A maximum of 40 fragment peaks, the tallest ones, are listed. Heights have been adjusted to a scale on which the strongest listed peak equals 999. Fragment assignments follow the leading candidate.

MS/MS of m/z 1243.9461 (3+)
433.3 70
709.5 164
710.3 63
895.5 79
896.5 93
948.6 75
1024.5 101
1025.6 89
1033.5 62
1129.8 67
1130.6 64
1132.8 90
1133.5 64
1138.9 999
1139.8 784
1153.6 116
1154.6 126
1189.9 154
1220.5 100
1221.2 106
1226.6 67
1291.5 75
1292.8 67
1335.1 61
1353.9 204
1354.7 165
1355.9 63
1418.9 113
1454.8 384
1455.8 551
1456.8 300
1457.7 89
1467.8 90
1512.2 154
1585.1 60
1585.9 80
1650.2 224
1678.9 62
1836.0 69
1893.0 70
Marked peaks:
433.3: y2
709.5: y4
710.3: y4 isotope
895.5: y5
948.6: b6
1024.5: y6
1129.8: y19-H2O++
1132.8: b19++
1138.9: y19++
1153.6: y7
1220.5: y20++
1353.9: b23++
1454.8: b10
1455.8: y24++
1585.1: b26++
1585.9: y26++
Proposed sequence: K(tmt)SDLFQDDLYPDTAGPEAALEAEEWFEGK(tmt) 85%
Chemical formula: C163[13C]8H251N35[15N]2O56
Calculated mass: 3728.8139 Da
Precursor mass error: +0.7 ppm
Share of listed intensity explained: 50%
Bonds covered: 12 of 28
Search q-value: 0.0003
Protein match: Coronin-1C (CORO1C, Q9ULV4)
Taxon: Homo sapiens
Neutral mass: 3728.816 Da
Residues the ladder does not order: K1-D3, L4-F5, D7-L9, P11-A19, L20-A22, G28-K29

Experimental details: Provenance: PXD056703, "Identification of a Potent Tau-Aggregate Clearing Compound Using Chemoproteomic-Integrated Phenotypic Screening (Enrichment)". Sampled organism(s): Homo sapiens. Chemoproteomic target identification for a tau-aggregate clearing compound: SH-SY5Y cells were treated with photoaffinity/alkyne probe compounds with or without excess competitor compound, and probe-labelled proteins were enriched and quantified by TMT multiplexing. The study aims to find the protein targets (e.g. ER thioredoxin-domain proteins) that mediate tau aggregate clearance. Sample conditions: strain: SH-SY5Y; material: cell lysate; extract: streptavidin enrichment of probe-labelled proteins. The protein sample was treated with trypsin for digestion. These are CID spectra acquired on Orbitrap Fusion Lumos. Fragment m/z values are accurate only to about 0.5.